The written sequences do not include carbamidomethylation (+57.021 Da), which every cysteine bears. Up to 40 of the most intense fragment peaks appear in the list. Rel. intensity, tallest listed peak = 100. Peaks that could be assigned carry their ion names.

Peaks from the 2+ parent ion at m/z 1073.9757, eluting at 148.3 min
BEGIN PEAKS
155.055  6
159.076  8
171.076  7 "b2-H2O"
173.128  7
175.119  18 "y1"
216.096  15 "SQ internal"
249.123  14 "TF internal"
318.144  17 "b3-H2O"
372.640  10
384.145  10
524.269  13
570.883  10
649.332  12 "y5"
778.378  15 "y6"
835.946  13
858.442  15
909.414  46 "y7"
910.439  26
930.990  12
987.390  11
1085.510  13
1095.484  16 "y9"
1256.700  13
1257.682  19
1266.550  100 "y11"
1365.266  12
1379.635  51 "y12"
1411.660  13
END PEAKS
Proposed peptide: STFTDSQLGNADMEMTLER picked at isotope +1 (0.90)
Modifications: none | Chemical formula: C87H140N24O35S2 | Theoretical neutral mass: 2144.9354 Da | Share of listed intensity explained: 59% | Cleavages seen: 7 of 18 | Organism: Homo sapiens | Measured neutral mass: 2145.937 Da (M+1 peak)

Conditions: Sample: Homo sapiens. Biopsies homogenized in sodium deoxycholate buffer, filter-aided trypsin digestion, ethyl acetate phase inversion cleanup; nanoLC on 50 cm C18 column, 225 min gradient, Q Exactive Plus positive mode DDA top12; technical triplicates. Sample details: material: colon mucosa biopsy; clinical group: rheumatoid arthritis, gastrointestinal healthy; method: label-free LC-MS/MS, Q Exactive Plus, positive DDA. Peptides were produced with trypsin as the protease. Fragmented by HCD.